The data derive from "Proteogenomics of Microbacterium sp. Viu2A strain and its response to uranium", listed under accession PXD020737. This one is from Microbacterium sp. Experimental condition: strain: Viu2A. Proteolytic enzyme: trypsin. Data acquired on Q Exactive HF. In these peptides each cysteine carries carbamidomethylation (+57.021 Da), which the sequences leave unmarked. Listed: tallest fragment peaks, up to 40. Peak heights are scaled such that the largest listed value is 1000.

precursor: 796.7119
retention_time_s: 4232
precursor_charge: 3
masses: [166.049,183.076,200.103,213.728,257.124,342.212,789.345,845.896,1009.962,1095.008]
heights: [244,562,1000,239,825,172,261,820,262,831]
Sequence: AQGIDNVISTDQDDWREQAAR - 90%
Modified residues: none | Calculated monoisotopic mass: 2387.1102 Da | Mass error: +1.5 ppm | Matched intensity: 87% | Bonds covered: 5 of 20 | Residues the ladder does not order: A1-Q2, D5-V7, S9-R21
Matched peaks: 789.35: y13²⁺ | 845.90: y14²⁺ | 1009.96: y17²⁺ | 1095.01: y19²⁺ | 200.10: b2 | 257.12: b3 | 183.08: b2-NH3